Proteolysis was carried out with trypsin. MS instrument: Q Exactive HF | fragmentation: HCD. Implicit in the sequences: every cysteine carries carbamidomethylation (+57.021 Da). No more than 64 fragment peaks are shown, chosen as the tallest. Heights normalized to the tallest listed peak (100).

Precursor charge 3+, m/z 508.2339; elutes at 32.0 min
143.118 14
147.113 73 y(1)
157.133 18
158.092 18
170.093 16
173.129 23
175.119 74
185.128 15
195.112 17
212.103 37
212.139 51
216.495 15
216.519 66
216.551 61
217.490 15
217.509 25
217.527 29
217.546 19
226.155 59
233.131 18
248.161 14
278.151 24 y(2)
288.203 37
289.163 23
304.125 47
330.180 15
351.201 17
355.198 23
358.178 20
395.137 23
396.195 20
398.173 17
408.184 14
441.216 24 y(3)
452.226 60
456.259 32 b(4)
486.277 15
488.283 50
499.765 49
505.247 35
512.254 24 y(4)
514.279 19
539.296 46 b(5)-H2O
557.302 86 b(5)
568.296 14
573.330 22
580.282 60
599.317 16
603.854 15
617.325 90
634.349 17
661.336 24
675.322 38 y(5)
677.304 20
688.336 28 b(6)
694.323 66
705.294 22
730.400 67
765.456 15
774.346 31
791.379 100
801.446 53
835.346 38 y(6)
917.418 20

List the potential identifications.
RVAETMCYAYMK, probability 99%

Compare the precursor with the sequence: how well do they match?
Expected m/z 508.2332; deviation +1.3 ppm.

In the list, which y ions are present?
y1, y2, y3, y4, y5 and y6.